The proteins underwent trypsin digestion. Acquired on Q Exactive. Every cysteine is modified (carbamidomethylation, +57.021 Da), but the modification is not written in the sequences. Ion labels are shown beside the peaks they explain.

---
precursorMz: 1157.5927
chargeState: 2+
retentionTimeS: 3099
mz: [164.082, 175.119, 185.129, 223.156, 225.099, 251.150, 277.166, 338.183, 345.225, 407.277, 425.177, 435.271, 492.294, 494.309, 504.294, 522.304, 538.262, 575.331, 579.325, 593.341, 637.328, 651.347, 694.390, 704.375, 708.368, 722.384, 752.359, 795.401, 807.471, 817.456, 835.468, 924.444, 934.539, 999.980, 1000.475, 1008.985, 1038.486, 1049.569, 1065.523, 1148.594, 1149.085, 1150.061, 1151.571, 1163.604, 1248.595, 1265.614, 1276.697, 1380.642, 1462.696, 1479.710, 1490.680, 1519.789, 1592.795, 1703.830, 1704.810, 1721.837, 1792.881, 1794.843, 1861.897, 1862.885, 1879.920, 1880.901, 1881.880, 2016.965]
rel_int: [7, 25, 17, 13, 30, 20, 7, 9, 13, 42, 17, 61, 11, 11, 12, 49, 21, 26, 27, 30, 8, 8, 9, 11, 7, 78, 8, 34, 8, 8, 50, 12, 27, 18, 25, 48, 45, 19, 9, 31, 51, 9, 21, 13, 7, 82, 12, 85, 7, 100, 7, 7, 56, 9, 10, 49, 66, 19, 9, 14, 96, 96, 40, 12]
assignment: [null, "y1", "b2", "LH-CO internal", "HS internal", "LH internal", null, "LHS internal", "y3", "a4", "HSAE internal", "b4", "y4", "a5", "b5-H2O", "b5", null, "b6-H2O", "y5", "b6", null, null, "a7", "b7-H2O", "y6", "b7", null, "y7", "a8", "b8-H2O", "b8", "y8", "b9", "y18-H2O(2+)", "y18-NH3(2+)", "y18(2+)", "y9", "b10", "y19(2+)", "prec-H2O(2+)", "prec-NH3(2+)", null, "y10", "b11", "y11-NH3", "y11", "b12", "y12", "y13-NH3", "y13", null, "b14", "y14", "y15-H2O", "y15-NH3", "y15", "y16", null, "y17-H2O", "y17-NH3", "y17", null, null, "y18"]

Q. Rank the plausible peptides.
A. ALLHSAEIVDNINESESFGIR
Confidence: almost certain